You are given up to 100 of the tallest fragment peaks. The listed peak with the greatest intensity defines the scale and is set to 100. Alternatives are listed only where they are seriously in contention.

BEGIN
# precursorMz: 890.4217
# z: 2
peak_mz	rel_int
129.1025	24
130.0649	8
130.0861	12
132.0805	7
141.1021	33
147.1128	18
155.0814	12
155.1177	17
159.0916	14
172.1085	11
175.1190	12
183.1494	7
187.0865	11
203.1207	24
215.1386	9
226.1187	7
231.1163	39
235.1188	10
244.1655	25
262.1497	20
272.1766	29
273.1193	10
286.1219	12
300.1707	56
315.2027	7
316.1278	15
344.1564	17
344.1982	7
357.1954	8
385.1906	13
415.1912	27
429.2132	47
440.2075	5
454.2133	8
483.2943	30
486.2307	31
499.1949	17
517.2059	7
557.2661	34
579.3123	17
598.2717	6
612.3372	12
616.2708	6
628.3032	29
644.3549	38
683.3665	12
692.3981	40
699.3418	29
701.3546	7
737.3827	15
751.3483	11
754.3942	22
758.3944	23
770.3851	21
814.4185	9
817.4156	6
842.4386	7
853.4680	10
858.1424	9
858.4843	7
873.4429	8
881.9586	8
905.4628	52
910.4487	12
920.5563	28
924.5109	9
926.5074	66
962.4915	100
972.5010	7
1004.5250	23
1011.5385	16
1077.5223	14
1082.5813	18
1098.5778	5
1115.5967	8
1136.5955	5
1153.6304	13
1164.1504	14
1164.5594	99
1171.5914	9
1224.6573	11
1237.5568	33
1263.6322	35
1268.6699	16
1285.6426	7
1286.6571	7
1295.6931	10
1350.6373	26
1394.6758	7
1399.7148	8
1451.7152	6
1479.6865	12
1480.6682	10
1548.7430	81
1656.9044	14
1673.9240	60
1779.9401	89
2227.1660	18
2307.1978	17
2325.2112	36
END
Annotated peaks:
1164.56: y9
1548.74: y13
905.46: y7
644.35: y5
1263.63: y10
1004.53: y8
758.39: y6
262.15: y2
499.19: b6-H2O
159.09: immonium W
385.19: int(PGMV)
286.12: int(PGM)
175.12: y1
1394.68: y11
344.20: y3-NH3
517.21: b6
1451.72: y12
598.27: b7-H2O
616.27: b7
What it could be:
  SGSPGMVC[Carbamidomethyl]VFNPWVSR	near certain, 99%
Modifications: carbamidomethylation on C8; Monoisotopic mass: 1778.8232 Da; Error: +3.1 ppm; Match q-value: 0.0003; Species: Nematostella vectensis; Neutral mass: 1778.829 Da; Stretches of unproven order: S1-S3, P12-V14

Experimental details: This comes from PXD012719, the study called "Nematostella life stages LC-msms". Sample origin: Nematostella vectensis. Digestion was done with trypsin. The instrument in this experiment was Q Exactive. Charge deconvolution was applied to those fragments whose charge was readable.